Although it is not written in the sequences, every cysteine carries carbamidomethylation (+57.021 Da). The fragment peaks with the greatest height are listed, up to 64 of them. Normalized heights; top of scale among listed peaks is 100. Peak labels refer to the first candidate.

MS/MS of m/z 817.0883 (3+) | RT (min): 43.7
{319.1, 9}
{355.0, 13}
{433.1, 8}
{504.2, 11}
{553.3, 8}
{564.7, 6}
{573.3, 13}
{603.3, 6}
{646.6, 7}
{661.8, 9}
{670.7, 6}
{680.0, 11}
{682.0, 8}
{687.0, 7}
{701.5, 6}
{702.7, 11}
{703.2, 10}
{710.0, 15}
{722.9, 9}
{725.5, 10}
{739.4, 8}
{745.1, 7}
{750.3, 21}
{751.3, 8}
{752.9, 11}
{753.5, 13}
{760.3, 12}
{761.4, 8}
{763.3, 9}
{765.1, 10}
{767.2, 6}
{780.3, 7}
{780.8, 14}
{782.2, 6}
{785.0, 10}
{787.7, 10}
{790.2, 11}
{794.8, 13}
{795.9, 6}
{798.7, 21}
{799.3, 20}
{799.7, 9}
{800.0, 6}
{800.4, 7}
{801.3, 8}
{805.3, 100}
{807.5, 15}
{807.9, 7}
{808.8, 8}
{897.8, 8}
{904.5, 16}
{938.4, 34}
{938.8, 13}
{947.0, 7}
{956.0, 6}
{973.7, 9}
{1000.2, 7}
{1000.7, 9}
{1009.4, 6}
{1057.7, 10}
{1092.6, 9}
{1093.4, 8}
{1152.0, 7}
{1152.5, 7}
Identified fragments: {"y8+": 805.3, "y9+": 904.5, "b3+": 355.0, "y5+": 504.2, "b14++": 722.9, "y11+": 1092.6, "y3+": 319.1, "b19++": 973.7, "y13++": 661.8, "y4+": 433.1, "y11+ 13C": 1093.4, "y6+": 603.3, "b11++": 564.7}
Top candidate: KPEAQSSSILSTQSTVDSVANATK [99%]
Mods: none
Theoretical neutral mass: 2448.2344 Da
Precursor mass error: +3.5 ppm
Intensity explained: 29%
Backbone bonds with an ion: 10 of 23
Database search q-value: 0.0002

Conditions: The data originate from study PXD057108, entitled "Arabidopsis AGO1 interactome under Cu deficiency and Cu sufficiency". The sample comes from Arabidopsis thaliana. Sample details: strain: Col-0; material: seedlings; time: 12 days growth; extract: Strep-Tactin affinity purification of TST-AGO1 complexes. Digestion: trypsin. MS2 spectra: CID, acquired on Orbitrap Fusion. Fragments were measured at unit resolution, so match them within 0.5 m/z.